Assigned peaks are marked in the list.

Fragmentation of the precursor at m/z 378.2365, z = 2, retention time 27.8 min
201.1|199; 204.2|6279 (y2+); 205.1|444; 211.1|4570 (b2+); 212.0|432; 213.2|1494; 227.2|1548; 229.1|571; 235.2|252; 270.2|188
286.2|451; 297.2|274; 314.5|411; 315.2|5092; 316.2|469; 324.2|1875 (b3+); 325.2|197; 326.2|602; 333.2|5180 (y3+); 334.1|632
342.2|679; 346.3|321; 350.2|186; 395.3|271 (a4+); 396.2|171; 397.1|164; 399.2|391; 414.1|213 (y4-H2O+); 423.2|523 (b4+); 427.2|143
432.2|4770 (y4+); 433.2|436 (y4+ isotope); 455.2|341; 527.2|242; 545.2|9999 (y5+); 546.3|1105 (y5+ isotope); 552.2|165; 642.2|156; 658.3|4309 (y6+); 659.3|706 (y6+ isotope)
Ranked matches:
1) PIIVEGK: 99%
Monoisotopic mass: 754.4589 Da
Precursor error: -0.6 ppm
Backbone bonds with an ion: 5 of 6
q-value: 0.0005
From protein: SPbeta prophage-derived aminoglycoside N(3')-acetyltransferase-like protein YokD (yokD, O32003)
Observed mass: 754.458 Da
Order taken from the database: G6-K7

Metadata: The sample comes from Bacillus subtilis subsp. subtilis NCIB 3610 = ATCC 6051 = DSM 10. Conditions of this sample: strain: NCIB 3610; material: pellicle biofilm cells; time: 32 h. Proteolysis was carried out with trypsin. How were the ions fragmented? By HCD. Fragment tolerance: 0.5 m/z.